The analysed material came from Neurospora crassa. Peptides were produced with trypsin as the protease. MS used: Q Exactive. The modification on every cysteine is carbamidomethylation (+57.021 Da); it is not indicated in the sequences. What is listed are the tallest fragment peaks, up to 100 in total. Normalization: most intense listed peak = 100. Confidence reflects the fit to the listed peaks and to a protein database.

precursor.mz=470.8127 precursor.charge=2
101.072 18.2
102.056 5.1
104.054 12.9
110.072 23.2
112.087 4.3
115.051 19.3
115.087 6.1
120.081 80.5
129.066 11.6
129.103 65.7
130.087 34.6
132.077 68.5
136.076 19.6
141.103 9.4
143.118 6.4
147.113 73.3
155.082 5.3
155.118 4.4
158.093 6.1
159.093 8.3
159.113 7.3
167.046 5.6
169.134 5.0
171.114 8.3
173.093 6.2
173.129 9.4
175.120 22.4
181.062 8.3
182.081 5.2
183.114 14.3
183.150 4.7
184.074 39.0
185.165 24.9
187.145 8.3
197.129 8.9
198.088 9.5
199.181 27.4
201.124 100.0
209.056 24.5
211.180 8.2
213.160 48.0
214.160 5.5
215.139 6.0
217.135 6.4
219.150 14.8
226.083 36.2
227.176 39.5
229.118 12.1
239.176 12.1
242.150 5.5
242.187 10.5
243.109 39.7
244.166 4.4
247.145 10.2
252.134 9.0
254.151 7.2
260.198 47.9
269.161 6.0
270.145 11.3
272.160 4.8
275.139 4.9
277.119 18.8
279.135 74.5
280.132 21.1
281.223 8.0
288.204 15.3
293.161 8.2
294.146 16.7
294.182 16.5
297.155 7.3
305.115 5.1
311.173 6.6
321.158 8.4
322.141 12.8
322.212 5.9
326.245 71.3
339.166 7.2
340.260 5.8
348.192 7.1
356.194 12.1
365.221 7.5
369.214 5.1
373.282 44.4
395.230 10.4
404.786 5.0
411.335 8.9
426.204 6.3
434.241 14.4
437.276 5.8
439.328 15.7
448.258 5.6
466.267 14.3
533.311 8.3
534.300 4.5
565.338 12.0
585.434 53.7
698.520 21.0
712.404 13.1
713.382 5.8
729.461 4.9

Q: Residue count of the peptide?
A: Residues: 8.

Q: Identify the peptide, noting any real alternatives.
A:
1. NQILVLLK (prob. 99%)

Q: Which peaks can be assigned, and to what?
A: 101.072 immonium Q, 129.103 y1-H2O, 130.087 y1-NH3, 147.113 y1, 226.083 b2-NH3, 242.187 y2-H2O, 243.109 b2, 260.198 y2, 326.245 int(ILV), 339.166 b3-NH3, 356.194 b3, 373.282 y3, 439.328 int(ILVL), 585.434 y5, 698.520 y6

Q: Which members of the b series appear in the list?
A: b2 and b3.

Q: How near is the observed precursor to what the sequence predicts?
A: Compared with the calculated m/z (470.8131), the error amounts to -0.9 ppm.